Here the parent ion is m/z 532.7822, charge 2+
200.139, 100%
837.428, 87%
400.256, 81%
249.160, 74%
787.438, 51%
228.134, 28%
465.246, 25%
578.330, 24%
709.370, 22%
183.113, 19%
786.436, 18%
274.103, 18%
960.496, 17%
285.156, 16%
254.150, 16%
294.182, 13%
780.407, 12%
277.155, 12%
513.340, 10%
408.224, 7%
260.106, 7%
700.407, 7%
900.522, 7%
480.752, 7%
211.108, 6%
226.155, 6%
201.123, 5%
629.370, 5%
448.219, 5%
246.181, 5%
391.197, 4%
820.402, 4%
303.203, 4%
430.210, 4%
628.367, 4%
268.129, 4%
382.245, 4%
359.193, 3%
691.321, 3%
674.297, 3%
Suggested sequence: NLGAMLGNFK (prob. 99%)
Modifications: none
Formula: C47H77N13O13S
Monoisotopic mass: 1063.5485 Da
Share of listed intensity explained: 50%
Bonds covered: 7 of 9
Source protein: Alpha oxoglutarate ferredoxin oxidoreductase, alpha subunit (CT0163, Q8KG07)
Residues: 567-576
Species: Chlorobaculum tepidum
Assignments: 200.139 -> a2 | 211.108 -> b2-NH3 | 228.134 -> b2 | 260.106 -> internal GAM | 268.129 -> b3-NH3 | 277.155 -> y2-NH3 | 285.156 -> b3 | 294.182 -> y2 | 391.197 -> y3-NH3 | 408.224 -> y3 | 448.219 -> y4-NH3 | 465.246 -> y4 | 578.330 -> y5 | 709.370 -> y6 | 780.407 -> y7 | 820.402 -> y8-NH3 | 837.428 -> y8

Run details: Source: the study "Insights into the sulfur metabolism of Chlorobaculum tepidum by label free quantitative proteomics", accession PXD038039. Material from Chlorobaculum tepidum TLS was analysed. Conditions of this sample: material: whole cell lysate; time: 40 hours post incubation. The digestion used trypsin. The method of fragmentation was HCD.